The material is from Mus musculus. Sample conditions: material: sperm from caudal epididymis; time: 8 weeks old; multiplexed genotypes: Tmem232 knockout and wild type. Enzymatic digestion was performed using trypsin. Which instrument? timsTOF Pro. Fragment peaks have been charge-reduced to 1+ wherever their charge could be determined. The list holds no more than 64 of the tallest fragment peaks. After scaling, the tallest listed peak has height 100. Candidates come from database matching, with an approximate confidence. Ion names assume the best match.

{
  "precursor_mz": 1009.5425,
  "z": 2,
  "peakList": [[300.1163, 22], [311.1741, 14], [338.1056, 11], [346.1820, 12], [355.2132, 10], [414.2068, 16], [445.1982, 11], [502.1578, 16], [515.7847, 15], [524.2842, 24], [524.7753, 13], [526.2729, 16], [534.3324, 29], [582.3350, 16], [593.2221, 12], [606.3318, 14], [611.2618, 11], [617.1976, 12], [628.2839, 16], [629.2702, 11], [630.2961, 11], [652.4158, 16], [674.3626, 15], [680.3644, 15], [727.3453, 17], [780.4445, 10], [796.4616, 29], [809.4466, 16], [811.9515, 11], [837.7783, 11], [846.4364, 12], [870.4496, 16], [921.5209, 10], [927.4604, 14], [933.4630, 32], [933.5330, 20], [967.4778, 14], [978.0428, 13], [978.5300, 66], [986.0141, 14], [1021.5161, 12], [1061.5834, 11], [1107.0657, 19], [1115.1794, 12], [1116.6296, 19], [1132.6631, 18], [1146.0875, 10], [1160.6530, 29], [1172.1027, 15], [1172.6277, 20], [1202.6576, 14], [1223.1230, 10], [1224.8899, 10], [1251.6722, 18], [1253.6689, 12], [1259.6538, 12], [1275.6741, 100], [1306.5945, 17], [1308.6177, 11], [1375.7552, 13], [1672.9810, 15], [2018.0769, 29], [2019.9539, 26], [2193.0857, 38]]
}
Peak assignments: 978.5300 -> y8+ | 628.2839 -> b6+ | 727.3453 -> b7+ | 927.4604 -> b9+ | 611.2618 -> b6-NH3+ | 780.4445 -> b15-H2O++ | 2018.0769 -> precursor+
Match: NHYGGVVSLIPIVLDFM[Oxidation]K, probability 0.60; or other, probability 0.40